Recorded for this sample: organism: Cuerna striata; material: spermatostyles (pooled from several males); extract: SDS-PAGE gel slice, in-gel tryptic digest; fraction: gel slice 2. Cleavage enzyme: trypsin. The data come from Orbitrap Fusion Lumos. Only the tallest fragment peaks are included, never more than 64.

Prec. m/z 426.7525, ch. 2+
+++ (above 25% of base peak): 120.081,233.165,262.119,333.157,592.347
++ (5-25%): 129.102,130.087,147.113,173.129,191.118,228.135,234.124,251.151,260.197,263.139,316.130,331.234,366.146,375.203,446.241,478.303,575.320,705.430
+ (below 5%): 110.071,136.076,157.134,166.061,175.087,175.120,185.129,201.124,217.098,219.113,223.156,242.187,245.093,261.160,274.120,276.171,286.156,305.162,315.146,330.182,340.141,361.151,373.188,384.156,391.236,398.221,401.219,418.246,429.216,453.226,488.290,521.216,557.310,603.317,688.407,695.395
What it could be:
1. FINFALK: 0.99
Formula: C43H65N9O9; Error: -0.1 ppm; Explained intensity: 81%; Cleavages seen: 6 of 6; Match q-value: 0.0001
Fragment annotation:
120.081	imm F
233.165	a2
333.157	internal NFA
592.347	y5
262.119	internal NF
705.430	y6
260.197	y2
331.234	y3
129.102	y1-H2O
234.124	internal NF-CO
147.113	y1
478.303	y4
375.203	b3
446.241	internal INFA
575.320	y5-NH3
191.118	internal FA-CO
228.135	internal IN
130.087	y1-NH3
219.113	internal FA
261.160	b2
242.187	y2-H2O
157.134	internal AL-CO
185.129	internal AL
688.407	y6-NH3